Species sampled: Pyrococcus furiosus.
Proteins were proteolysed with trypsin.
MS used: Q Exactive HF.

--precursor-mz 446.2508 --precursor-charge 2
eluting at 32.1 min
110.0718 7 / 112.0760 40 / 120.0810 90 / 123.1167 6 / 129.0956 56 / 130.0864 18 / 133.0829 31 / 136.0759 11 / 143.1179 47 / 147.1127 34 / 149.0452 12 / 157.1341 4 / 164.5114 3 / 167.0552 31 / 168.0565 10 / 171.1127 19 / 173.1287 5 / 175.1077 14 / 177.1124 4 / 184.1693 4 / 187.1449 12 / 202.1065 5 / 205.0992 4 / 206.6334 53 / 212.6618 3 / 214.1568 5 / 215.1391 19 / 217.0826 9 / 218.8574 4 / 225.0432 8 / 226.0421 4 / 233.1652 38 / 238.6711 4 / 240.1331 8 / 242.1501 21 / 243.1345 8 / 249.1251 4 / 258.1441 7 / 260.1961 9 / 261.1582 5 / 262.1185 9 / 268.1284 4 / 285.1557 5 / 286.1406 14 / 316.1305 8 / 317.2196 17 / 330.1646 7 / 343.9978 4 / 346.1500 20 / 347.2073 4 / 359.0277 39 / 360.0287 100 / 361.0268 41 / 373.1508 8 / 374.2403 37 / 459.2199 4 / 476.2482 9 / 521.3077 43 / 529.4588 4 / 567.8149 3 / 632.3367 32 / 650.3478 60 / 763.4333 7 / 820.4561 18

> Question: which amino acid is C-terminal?
K = lysine.

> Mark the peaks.
Imm-F 120.08; y1-17 130.09; y1 147.11; a3 214.16; b3 242.15; y2 260.20; y5^2 261.16; internal FGG 262.12; y3 317.22; y4 374.24; y5 521.31; y6-18 632.34; y6 650.35; y7 763.43; y8 820.46

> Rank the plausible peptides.
AGIEFGGLK
Conf.: 99%

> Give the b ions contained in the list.
b3.

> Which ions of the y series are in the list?
y1, y2, y3, y4, y5, y6, y7 and y8.

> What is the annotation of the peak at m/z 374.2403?
The peak at m/z 374.2403 is the ion y4, which here means the last 4 residues (GGLK), charge 1+.

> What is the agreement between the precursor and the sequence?
Calc. m/z 446.2504, error +1.0 ppm.